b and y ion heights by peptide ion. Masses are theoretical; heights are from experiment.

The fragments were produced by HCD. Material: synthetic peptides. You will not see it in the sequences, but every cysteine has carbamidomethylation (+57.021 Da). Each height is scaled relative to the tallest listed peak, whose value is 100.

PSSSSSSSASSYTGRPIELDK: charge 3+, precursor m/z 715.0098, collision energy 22
x=147.113 y=17 <y1>
x=185.092 y=85 <b2>
x=262.140 y=11 <y2>
x=272.124 y=20 <b3>
x=359.156 y=20 <b4>
x=375.224 y=11 <y3>
x=446.188 y=14 <b5>
x=464.267 y=3 <y8++>
x=533.220 y=5 <b6>
x=596.322 y=3 <y10++>
x=620.252 y=3 <b7>
x=639.838 y=2 <y11++>
x=683.354 y=14 <y12++>
x=707.284 y=4 <b8>
x=718.873 y=10 <y13++>
x=762.389 y=20 <y14++>
x=778.321 y=3 <b9>
x=805.905 y=32 <y15++>
x=849.421 y=39 <y16++>
x=884.903 y=10 <b18++>
x=892.937 y=40 <y17++>
x=936.453 y=39 <y18++>
x=979.969 y=100 <y19++>
x=998.958 y=16 <b20++>
x=1023.485 y=75 <y20++>

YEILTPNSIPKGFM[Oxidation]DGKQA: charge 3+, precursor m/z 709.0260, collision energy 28
x=218.114 y=7 <y2>
x=293.113 y=100 <b2>
x=346.208 y=2 <y3>
x=403.230 y=7 <y4>
x=406.197 y=28 <b3>
x=518.257 y=1 <y5>
x=519.281 y=5 <b4>
x=547.769 y=4 <y10++>
x=604.311 y=3 <y11++>
x=620.329 y=5 <b5>
x=647.827 y=2 <y12++>
x=704.848 y=2 <y13++>
x=753.375 y=32 <y14++>
x=803.898 y=14 <y15++>
x=804.411 y=38 <b14++>
x=860.440 y=10 <y16++>
x=869.382 y=2 <y8>
x=916.982 y=8 <y17++>
x=981.504 y=1 <y18++>
x=1031.541 y=2 <b9>
x=1094.530 y=13 <y10>
x=1207.614 y=1 <y11>
x=1294.646 y=1 <y12>
x=1505.742 y=1 <y14>

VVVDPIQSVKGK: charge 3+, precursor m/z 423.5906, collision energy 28
x=147.113 y=1 <y1>
x=199.144 y=27 <b2>
x=204.134 y=5 <y2>
x=259.668 y=1 <y5++>
x=298.213 y=1 <b3>
x=323.698 y=1 <y6++>
x=332.229 y=7 <y3>
x=380.240 y=2 <y7++>
x=413.239 y=3 <b4>
x=428.766 y=100 <y8++>
x=431.298 y=3 <y4>
x=486.280 y=25 <y9++>
x=510.292 y=4 <b5>
x=518.330 y=17 <y5>
x=535.814 y=13 <y10++>
x=585.348 y=4 <y11++>
x=623.376 y=1 <b6>
x=646.388 y=29 <y6>
x=759.472 y=9 <y7>
x=856.525 y=24 <y8>
x=971.552 y=7 <y9>
x=1070.620 y=1 <y10>

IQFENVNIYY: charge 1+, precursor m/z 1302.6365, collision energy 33
x=242.150 y=100 <b2>
x=345.145 y=13 <y2>
x=389.218 y=43 <b3>
x=518.261 y=35 <b4>
x=632.304 y=38 <b5>
x=731.372 y=88 <b6>
x=845.415 y=56 <b7>
x=958.499 y=47 <b8>

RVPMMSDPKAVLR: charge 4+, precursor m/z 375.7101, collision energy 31
x=175.119 y=23 <y1>
x=177.118 y=2 <b3++>
x=256.177 y=100 <b2>
x=288.203 y=6 <y2>
x=293.705 y=7 <y5++>
x=342.232 y=98 <y6++>
x=353.230 y=4 <b3>
x=387.271 y=9 <y3>
x=399.745 y=3 <y7++>
x=443.261 y=13 <y8++>
x=458.309 y=58 <y4>
x=484.270 y=44 <b4>
x=508.781 y=21 <y9++>
x=574.302 y=2 <y10++>
x=586.404 y=26 <y5>
x=615.311 y=4 <b5>
x=683.456 y=23 <y6>
x=798.483 y=3 <y7>
x=885.515 y=5 <y8>

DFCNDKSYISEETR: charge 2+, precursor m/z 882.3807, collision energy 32
x=175.119 y=15 <y1>
x=263.103 y=11 <b2>
x=276.167 y=29 <y2>
x=405.209 y=11 <y3>
x=423.133 y=17 <b3>
x=534.252 y=11 <y4>
x=537.176 y=3 <b4>
x=556.783 y=4 <y9++>
x=621.284 y=54 <y5>
x=652.203 y=11 <b5>
x=671.318 y=7 <y11++>
x=734.368 y=29 <y6>
x=751.333 y=44 <y12++>
x=824.867 y=31 <y13++>
x=867.330 y=11 <b7>
x=897.431 y=43 <y7>
x=984.463 y=100 <y8>
x=1112.558 y=28 <y9>
x=1143.478 y=4 <b9>
x=1227.585 y=20 <y10>
x=1341.628 y=16 <y11>
x=1488.595 y=3 <b12>
x=1501.659 y=3 <y12>

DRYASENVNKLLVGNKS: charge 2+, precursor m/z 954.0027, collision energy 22
x=234.145 y=2 <y2>
x=272.135 y=1 <b2>
x=405.209 y=18 <y4>
x=504.278 y=10 <y5>
x=617.362 y=9 <y6>
x=702.367 y=2 <b12++>
x=722.310 y=5 <b6>
x=730.446 y=5 <y7>
x=751.902 y=6 <b13++>
x=780.412 y=2 <b14++>
x=837.434 y=6 <b15++>
x=896.489 y=48 <y16++>
x=901.481 y=100 <b16++>
x=935.422 y=8 <b8>
x=972.584 y=3 <y9>
x=1049.465 y=3 <b9>
x=1177.560 y=4 <b10>
x=1290.644 y=5 <b11>
x=1403.728 y=5 <b12>
x=1502.796 y=3 <b13>